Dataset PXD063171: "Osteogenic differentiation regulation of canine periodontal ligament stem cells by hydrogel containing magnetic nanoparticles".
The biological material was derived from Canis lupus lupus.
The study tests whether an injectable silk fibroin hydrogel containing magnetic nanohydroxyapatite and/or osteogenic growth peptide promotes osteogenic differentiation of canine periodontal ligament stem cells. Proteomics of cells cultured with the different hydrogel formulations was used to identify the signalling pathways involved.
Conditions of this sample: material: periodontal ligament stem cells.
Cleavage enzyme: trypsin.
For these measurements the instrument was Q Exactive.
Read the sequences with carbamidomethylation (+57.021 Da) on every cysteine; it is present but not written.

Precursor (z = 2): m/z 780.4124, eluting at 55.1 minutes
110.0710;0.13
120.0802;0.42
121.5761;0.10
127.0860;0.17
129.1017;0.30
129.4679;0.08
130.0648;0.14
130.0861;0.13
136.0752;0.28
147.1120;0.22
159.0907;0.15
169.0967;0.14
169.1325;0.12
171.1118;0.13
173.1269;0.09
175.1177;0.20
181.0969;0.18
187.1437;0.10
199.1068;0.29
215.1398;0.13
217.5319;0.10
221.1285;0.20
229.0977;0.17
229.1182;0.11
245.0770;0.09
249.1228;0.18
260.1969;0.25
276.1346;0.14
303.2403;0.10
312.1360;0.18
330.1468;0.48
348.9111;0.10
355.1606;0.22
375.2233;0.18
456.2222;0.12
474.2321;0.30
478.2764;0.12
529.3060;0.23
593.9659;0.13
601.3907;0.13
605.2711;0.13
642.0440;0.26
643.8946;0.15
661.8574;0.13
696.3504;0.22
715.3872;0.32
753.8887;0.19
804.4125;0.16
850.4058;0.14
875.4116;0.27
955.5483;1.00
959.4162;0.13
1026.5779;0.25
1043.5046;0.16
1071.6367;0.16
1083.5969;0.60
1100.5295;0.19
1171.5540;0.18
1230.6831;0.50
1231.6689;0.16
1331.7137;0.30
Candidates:
  MPTFGAPEQLLDLK - 0.99
PTMs: none | Elemental formula: C71H114N16O21S | Monoisotopic mass: 1558.8065 Da | Explained intensity: 60%
Fragment annotation:
120.0802: Imm-F
129.1017: y1-H2O
130.0861: y1-NH3
147.1120: y1
169.0967: AP internal
171.1118: PT-CO internal
181.0969: PT-H2O internal
199.1068: PT internal
221.1285: TF-CO internal
229.0977: b2
229.1182: LD internal
249.1228: TF internal
260.1969: y2
276.1346: FGA internal
312.1360: b3-H2O
330.1468: b3
355.1606: PEQ internal
375.2233: y3
474.2321: PTFGA internal
478.2764: y8²⁺
601.3907: y5
605.2711: b6
696.3504: PEQLLD internal
955.5483: y8
959.4162: b9
1026.5779: y9
1083.5969: y10
1230.6831: y11
1331.7137: y12